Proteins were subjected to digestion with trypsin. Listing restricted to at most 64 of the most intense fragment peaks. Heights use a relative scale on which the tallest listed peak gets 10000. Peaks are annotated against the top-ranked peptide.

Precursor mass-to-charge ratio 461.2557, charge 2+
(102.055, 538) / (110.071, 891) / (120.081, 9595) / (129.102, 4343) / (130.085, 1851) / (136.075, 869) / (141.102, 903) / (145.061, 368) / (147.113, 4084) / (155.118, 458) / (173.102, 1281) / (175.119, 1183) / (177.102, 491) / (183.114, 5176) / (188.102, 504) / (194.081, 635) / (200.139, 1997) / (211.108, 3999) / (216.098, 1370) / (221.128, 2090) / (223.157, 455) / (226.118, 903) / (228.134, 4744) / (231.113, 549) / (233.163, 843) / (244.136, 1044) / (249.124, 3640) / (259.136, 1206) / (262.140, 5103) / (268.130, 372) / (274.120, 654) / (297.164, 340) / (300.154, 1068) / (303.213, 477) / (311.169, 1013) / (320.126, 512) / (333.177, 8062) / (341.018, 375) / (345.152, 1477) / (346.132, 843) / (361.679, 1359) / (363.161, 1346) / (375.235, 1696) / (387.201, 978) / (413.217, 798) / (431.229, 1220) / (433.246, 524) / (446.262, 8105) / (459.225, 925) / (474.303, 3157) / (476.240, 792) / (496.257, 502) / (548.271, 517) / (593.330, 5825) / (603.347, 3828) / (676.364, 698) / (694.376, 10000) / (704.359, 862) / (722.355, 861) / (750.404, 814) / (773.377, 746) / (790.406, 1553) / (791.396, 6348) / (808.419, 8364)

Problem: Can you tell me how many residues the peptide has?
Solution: Number of residues: 8.

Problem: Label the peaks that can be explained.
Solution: [(120.081, "immonium F"), (129.102, "y_1-H2O"), (130.085, "y_1-NH3"), (147.113, "y_1"), (188.102, "int NT-CO"), (200.139, "a_2"), (211.108, "b_2-NH3"), (216.098, "int NT"), (221.128, "int TF-CO"), (228.134, "b_2"), (231.113, "int TF-H2O"), (249.124, "int TF"), (262.140, "y_2"), (300.154, "int LAD"), (311.169, "b_3-H2O"), (333.177, "y_3"), (433.246, "int TFLA"), (446.262, "y_4"), (459.225, "b_4-NH3"), (593.330, "y_5"), (676.364, "y_6-H2O"), (694.376, "y_6"), (790.406, "y_7-H2O"), (791.396, "y_7-NH3"), (808.419, "y_7")]

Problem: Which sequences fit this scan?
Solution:
1) LNTFLADK | high, 99%